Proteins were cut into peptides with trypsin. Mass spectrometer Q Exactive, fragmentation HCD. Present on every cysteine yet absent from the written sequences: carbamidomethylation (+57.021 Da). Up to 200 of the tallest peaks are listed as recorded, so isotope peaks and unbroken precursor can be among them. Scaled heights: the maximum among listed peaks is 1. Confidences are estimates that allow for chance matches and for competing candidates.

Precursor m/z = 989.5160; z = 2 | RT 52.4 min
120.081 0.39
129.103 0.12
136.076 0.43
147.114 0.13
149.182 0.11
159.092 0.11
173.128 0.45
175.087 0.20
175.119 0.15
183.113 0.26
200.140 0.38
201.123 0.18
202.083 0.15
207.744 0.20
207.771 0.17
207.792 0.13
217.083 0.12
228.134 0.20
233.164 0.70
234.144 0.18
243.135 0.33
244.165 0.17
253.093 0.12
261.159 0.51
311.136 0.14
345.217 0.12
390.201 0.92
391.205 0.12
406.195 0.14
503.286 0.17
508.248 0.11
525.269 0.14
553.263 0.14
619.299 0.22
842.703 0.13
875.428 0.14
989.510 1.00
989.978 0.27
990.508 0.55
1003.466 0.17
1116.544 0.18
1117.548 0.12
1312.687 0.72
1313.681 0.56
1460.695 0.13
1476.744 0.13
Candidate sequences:
  FIELYPVLQQQGQAESK: 0.99
Modified residues: none
Theoretical neutral mass: 1977.0207 Da
Explained peaks: 147.114 [y1], 234.144 [y2], 619.299 [y6], 875.428 [y8], 1003.466 [y9], 1116.544 [y10], 1312.687 [y12], 261.159 [b2], 390.201 [b3], 503.286 [b4], 129.103 [y1-H2O], 233.164 [a2], 989.510 [precursor++], 217.083 [int. ES], 243.135 [int. IE], 406.195 [int. ELY], 120.081 [immonium F], 136.076 [immonium Y], 391.205 [b3 M+1], 1117.548 [y10 M+1], 1313.681 [y12 M+1]